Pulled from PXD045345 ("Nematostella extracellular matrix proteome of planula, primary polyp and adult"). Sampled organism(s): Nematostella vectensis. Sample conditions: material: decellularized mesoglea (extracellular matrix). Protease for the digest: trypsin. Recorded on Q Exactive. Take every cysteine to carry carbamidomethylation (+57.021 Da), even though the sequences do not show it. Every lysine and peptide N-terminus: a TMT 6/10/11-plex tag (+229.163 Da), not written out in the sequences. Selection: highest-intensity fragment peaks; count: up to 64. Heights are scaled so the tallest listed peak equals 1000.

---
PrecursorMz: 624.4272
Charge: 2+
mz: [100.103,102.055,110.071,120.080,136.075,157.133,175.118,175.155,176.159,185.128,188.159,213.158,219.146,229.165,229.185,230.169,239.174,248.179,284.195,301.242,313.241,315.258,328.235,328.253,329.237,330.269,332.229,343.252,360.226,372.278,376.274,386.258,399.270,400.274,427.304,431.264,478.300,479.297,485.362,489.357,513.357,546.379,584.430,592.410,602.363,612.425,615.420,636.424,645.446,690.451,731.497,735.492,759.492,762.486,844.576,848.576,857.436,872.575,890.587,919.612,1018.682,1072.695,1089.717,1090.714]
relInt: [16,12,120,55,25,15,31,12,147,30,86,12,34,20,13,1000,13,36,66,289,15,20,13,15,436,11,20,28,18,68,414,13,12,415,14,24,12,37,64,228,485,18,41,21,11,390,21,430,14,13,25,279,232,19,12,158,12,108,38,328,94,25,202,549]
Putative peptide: VALVFLK (very likely)
Mods: only the fixed ones
Chemical formula: C56[13C]8H108N10[15N]2O12
Monoisotopic mass: 1246.8419 Da
Precursor error: -1.6 ppm
Bond coverage: 6 of 6
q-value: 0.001
Precursor neutral mass: 1246.840 Da
Residues the ladder does not order: none
Identified fragments:
| m/z | ion |
|---|---|
| 120.080 | imm. F |
| 157.133 | internal AL-CO |
| 185.128 | internal AL |
| 213.158 | internal LV |
| 230.169 | cleaved tag |
| 284.195 | internal ALV |
| 301.242 | a1 |
| 329.237 | b1 |
| 360.226 | internal LVF |
| 372.278 | a2 |
| 376.274 | y1 |
| 400.274 | b2 |
| 431.264 | internal ALVF |
| 485.362 | a3 |
| 489.357 | y2 |
| 513.357 | b3 |
| 584.430 | a4 |
| 612.425 | b4 |
| 615.420 | p-H2O(2+) |
| 636.424 | y3 |
| 731.497 | a5 |
| 735.492 | y4 |
| 759.492 | b5 |
| 844.576 | a6 |
| 848.576 | y5 |
| 872.575 | b6 |
| 919.612 | y6 |